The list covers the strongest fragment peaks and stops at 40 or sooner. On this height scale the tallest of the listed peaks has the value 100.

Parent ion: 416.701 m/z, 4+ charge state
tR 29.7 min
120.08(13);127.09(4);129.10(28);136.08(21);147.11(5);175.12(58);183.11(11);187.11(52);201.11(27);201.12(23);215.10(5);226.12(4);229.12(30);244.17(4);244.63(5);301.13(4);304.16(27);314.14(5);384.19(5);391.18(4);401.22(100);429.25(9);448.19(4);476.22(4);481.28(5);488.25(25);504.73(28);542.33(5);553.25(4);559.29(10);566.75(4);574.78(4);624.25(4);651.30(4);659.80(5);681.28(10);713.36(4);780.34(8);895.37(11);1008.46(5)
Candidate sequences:
#1 IDVEGHHYGPASPQ[Deamidated]R: confident, 98%
Modifications: deamidation on Q14
Calculated mass: 1662.7750 Da
Share of listed intensity explained: 71%
Backbone bonds with an ion: 9 of 14
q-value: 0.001
Source protein: Glycerophosphocholine cholinephosphodiesterase ENPP6 (ENPP6, Q6UWR7)
Location: 192-206
Organism: Homo sapiens
Residues the ladder does not order: I1-D2, V3-G5, H6-Y8
Labelled peaks:
120.08(13) unknown;127.09(4) unknown;129.10(28) unknown;136.08(21) immonium Y;147.11(5) unknown;175.12(58) y1;183.11(11) unknown;187.11(52) internal DV-CO;201.11(27) unknown;201.12(23) a2;215.10(5) internal DV;226.12(4) internal GPA;229.12(30) b2;244.17(4) unknown;244.63(5) y4^2;301.13(4) internal HY;304.16(27) y2;314.14(5) unknown;384.19(5) y10^3;391.18(4) unknown;401.22(100) y3;429.25(9) unknown;448.19(4) unknown;476.22(4) b8^2;481.28(5) unknown;488.25(25) y4;504.73(28) b9^2;542.33(5) unknown;553.25(4) b10^2;559.29(10) y5;566.75(4) unknown;574.78(4) unknown;624.25(4) unknown;651.30(4) unknown;659.80(5) y12-H2O^2;681.28(10) unknown;713.36(4) y7;780.34(8) unknown;895.37(11) unknown;1008.46(5) b9

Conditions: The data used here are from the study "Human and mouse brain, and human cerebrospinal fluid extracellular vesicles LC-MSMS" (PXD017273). The study's record names Homo sapiens and Mus musculus. Conditions of this sample: material: cerebrospinal fluid extracellular vesicles; extract: phosphatidylserine affinity capture (MagCapture), in-gel digestion. The peptides come from proteins digested with trypsin. Mass spectrometer Q Exactive HF, fragmentation HCD.